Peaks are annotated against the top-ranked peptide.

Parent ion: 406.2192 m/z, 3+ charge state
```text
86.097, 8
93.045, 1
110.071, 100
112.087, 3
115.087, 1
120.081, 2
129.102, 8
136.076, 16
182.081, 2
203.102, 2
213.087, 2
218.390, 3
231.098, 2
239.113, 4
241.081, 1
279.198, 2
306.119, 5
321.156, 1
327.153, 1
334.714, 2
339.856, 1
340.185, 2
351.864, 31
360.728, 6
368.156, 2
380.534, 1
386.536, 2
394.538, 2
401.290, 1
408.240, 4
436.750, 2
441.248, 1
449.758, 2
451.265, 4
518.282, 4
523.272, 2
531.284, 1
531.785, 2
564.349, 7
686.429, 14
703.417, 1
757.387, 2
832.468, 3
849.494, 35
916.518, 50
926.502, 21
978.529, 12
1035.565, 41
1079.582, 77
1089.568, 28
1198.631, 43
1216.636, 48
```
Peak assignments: 182.08 y1 +Y, 451.27 y3 +LR, 564.35 y4 +L, 360.73 y5^2 +R, 849.49 y6 +E, 978.53 y7 +E, 1079.58 y8 +T, 239.11 b2 +HT, 368.16 b3 +E, 327.15 b5^2 +ER, 1035.57 b8 +LLR, 518.28 b8^2, 321.16 y2-NH3, 703.42 y5-NH3, 832.47 y6-NH3, 531.28 y8-H2O^2, 531.79 y8-NH3^2, 1216.64 parent, 203.10 int TE-CO, 213.09 int TE-H2O, 231.10 int TE, 86.10 immonium L/I, 110.07 immonium H, 112.09 immonium R-NH3, 136.08 immonium Y
Possible sequences:
- HTEERLLRY, 0.99
Chemical formula: C53H85N17O16
Error: -0.2 ppm
Bonds covered: 7 of 8
Protein match: Atos homolog protein A (ATOSA, Q32MH5)
Species: Homo sapiens

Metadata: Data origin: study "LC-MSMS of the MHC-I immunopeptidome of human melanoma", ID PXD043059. Organism of origin: Homo sapiens. Sample details: extract: MHC class I immunoprecipitated peptides. Protease treatment was omitted before the peptides were measured. Instrument = orbitrap.